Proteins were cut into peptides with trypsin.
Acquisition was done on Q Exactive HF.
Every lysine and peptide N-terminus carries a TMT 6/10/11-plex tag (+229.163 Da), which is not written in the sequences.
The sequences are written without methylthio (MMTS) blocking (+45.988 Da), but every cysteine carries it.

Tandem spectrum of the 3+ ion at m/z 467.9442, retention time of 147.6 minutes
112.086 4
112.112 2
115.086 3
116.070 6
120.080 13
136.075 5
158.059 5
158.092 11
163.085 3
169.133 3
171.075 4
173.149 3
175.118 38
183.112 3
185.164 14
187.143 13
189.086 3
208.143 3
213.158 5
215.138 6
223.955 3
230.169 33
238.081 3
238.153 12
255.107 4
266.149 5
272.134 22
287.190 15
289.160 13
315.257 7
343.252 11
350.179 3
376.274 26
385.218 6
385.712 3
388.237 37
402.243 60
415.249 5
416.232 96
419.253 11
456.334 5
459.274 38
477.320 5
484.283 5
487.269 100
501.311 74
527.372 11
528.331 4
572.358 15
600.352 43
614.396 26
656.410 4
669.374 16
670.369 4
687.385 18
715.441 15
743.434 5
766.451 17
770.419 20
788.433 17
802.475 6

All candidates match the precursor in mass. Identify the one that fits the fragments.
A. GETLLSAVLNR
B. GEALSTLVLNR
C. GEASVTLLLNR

It's B: GEALSTLVLNR.

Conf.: high, 99%
Fragment annotation: 175.12 [y1], 289.16 [y2], 402.24 [y3], 501.31 [y4], 614.40 [y5], 715.44 [y6], 802.48 [y7], 287.19 [b1], 416.23 [b2], 487.27 [b3], 600.35 [b4], 687.39 [b5], 788.43 [b6], 158.09 [y1-NH3], 272.13 [y2-NH3], 385.22 [y3-NH3], 484.28 [y4-NH3], 669.37 [b5-H2O], 770.42 [b6-H2O], 388.24 [a2], 459.27 [a3], 572.36 [a4], 171.08 [internal ST-H2O], 185.16 [internal LV-CO], 187.14 [internal TL-CO], 189.09 [internal ST], 213.16 [internal LV], 215.14 [internal TL], 112.09 [imm(R-NH3)], 230.17 [cleaved tag]